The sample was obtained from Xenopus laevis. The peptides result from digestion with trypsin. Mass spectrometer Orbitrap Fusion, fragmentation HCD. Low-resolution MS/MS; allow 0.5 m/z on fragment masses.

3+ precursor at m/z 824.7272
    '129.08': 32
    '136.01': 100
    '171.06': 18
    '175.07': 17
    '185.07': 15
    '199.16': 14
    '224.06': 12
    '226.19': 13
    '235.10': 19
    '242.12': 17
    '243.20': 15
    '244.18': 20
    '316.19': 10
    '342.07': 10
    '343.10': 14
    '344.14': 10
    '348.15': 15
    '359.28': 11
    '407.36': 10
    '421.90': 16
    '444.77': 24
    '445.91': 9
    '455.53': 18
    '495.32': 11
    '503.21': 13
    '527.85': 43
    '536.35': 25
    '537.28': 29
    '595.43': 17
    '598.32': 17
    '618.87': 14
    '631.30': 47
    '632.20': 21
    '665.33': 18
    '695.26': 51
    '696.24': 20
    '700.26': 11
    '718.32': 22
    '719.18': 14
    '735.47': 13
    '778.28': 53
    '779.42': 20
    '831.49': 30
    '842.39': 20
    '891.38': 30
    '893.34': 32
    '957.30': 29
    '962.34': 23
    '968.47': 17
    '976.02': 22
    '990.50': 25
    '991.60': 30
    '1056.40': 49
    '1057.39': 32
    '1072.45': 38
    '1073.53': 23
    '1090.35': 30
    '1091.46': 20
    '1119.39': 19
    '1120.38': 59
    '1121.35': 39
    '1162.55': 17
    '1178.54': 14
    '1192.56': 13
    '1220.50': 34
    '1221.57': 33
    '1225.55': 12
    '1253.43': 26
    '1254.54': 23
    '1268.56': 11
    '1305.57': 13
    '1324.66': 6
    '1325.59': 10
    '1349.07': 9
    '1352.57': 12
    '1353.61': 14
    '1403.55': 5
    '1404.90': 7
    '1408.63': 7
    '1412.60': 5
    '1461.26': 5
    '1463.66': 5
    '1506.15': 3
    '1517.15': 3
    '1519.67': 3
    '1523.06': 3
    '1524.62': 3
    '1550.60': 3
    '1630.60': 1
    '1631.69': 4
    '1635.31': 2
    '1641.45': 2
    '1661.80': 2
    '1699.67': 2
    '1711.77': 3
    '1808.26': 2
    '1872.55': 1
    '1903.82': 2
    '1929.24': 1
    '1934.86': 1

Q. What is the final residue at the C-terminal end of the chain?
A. R = arginine.

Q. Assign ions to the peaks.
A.
175.07 y1 +R
235.10 y3++ +M[+15.9949]F
598.32 y4 +E
695.26 y5 +P
348.15 y5++
842.39 y6 +F
421.90 y6++
957.30 y7 +D
1120.38 y8 +Y
503.21 b4
631.30 b5 +Q
316.19 b5++
718.32 b6 +S
831.49 b7 +L
444.77 b8++ +G
495.32 b9++ +T
1090.35 b10 +T
1253.43 b11 +Y
1352.57 b12 +V
1630.60 b14 +YD
700.26 b6-H2O
1072.45 b10-H2O
129.08 a1
1324.66 a12
136.01 imm. Y
632.20 b5 isotope
696.24 y5 isotope
1073.53 b10-H2O isotope
1091.46 b10 isotope
1121.35 y8 isotope
1254.54 b11 isotope

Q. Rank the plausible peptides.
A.
1. RFQAQSLGTTYVYDFPEM[+15.9949]FR	0.99

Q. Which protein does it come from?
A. acetyl-CoA carboxylase (LOC108715603, A0A1L8HZX3), residues 1674 to 1693.

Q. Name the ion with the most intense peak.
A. The ion imm. Y gives the peak at m/z 136.01; it corresponds to the immonium ion of tyrosine.